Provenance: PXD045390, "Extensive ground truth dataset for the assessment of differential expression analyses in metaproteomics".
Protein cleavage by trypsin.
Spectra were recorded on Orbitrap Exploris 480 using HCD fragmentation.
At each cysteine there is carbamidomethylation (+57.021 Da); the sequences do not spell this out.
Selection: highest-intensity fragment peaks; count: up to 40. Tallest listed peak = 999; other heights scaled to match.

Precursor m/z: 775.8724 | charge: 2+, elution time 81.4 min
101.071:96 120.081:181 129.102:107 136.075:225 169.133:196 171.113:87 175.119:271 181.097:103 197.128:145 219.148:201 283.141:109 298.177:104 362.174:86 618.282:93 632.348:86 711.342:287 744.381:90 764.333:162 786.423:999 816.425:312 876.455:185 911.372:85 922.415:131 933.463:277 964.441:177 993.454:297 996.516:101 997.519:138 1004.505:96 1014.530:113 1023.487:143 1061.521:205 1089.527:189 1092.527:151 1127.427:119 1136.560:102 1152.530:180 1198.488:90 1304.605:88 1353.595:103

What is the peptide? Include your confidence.
- VFDQGAM(ox)PGPVNFR (99%)

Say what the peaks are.
175.119: y1; 632.348: y5; 786.423: y7; 933.463: y8; 1004.505: y9; 1061.521: y10; 1304.605: y12; 362.174: b3; 618.282: b6; 997.519: y10-CH4SO; 219.148: a2; 101.071: immonium Q; 120.081: immonium F
Probably mixed in: IPSAVGYQPTLATDM(ox)GQM(ox)QER (3+, m/z 775.70): 298.177: b3; 764.333: y6; 816.425: b8; 911.372: y7; 1014.530: b10; 1198.488: y10